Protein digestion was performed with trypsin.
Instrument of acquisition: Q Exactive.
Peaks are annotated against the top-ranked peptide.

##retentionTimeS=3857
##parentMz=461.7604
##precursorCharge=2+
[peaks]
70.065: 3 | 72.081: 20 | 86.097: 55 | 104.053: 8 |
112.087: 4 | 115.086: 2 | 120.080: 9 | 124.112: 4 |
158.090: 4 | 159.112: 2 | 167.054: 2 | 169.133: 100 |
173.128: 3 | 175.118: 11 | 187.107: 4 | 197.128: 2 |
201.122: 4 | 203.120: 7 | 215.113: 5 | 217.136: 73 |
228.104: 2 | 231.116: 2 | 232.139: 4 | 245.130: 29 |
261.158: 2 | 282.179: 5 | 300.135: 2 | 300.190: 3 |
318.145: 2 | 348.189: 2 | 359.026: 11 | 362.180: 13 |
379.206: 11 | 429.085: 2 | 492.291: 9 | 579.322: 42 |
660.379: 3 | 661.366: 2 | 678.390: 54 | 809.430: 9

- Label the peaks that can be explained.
  - 175.118: y1 +R
- 232.139: y2 +G
- 379.206: y3 +F
- 492.291: y4 +I
- 579.322: y5 +S
- 678.390: y6 +V
- 809.430: y7 +M
- 245.130: b2 +LM
- 158.090: y1-17
- 215.113: y2-17
- 362.180: y3-17
- 660.379: y6-18
- 661.366: y6-17
- 217.136: a2
- 159.112: int VS-28
- 173.128: int SI-28
- 187.107: int VS
- 201.122: int SI
- 203.120: int MV-28
- 231.116: int MV
- 261.158: int IF
- 282.179: int VSI-18
- 300.135: int MVS-18
- 300.190: int VSI
- 318.145: int MVS
- 348.189: int SIF
- 72.081: immonium V
- 86.097: immonium L/I
- 104.053: immonium M
- 112.087: immonium R-17
- 120.080: immonium F

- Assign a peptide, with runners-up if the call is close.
  LMVSIFGR
Confidence: 99%

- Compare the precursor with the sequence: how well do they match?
  A theoretical m/z of 461.7626 puts the error at -4.7 ppm.

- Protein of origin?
  Transcription termination/antitermination protein NusG (nusG, A0A0K2G9J3), residues 157 to 164.

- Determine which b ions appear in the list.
  b2.

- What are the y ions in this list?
  y1, y2, y3, y4, y5, y6 and y7.